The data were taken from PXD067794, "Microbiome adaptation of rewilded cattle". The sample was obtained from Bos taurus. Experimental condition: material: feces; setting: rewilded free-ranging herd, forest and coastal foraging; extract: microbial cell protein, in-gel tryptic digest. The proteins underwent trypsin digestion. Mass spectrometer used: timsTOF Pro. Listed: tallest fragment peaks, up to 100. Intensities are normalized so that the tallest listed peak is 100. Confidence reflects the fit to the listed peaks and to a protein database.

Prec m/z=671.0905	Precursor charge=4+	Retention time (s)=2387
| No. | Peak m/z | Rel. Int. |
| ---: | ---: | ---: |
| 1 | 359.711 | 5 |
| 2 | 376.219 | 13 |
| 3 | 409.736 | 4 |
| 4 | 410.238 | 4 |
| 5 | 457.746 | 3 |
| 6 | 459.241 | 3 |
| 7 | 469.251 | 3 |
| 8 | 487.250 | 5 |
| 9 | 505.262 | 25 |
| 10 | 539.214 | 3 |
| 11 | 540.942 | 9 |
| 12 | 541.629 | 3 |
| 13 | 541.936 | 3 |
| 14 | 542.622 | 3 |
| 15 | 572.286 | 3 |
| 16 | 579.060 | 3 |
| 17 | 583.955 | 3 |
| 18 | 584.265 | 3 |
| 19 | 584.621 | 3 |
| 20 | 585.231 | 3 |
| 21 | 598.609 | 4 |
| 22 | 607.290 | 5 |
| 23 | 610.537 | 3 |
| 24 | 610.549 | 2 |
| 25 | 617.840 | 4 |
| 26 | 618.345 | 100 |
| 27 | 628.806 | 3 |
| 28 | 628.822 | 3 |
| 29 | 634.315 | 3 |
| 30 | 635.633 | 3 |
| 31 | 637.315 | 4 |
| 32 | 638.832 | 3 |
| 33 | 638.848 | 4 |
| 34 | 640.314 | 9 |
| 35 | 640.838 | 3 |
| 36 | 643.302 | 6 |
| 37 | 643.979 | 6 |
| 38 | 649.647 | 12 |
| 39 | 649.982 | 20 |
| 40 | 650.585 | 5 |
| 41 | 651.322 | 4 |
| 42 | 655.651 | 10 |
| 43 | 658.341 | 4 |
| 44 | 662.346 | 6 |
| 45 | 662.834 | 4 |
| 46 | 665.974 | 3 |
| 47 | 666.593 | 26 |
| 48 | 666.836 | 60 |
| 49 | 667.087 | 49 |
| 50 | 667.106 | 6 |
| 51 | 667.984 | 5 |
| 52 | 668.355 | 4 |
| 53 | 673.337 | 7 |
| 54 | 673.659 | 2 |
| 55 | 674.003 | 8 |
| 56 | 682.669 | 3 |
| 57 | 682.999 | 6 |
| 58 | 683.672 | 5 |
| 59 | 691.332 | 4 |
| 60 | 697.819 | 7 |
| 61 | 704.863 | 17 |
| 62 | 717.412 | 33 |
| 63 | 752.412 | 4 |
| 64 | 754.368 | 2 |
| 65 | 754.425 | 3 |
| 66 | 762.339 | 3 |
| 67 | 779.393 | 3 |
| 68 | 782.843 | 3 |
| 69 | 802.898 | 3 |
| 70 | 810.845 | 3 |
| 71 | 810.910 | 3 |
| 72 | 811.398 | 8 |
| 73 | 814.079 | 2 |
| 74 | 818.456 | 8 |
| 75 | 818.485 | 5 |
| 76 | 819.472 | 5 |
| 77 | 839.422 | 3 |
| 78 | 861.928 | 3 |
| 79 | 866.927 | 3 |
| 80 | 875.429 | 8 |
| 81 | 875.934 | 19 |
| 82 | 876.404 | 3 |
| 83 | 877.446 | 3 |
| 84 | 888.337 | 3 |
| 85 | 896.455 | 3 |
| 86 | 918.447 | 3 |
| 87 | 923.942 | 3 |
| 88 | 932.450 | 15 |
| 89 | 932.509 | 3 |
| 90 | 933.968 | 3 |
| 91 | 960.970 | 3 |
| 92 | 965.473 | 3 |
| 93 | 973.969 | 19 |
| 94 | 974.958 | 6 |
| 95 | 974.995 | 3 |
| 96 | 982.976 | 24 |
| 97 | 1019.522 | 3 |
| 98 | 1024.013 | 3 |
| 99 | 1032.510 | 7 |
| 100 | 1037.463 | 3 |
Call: IIQHLM[Oxidation]DKLGDQPDENTVIEAASK (0.90)
Calculated mass: 2680.3378 Da | Precursor neutral mass: 2680.333 Da
Matched peaks: 376.219 [y4] | 505.262 [y5] | 618.345 [y6] | 717.412 [y7] | 818.456 [y8] | 409.736 [y8++] | 932.509 [y9] | 637.315 [y12++] | 965.473 [y18++] | 643.979 [y18+++] | 752.412 [b6] | 640.838 [b11++] | 704.863 [b12++] | 810.910 [b14++] | 540.942 [b14+++] | 875.429 [b15++] | 583.955 [b15+++] | 932.450 [b16++] | 982.976 [b17++] | 655.651 [b17+++] | 1032.510 [b18++] | 487.250 [y5-H2O] | 457.746 [y9-H2O++] | 628.806 [y12-NH3++] | 866.927 [b15-NH3++] | 923.942 [b16-NH3++] | 973.969 [b17-H2O++] | 666.593 [p-H2O++++] | 666.836 [p-NH3++++] | 667.087 [p-NH3++++ isotope]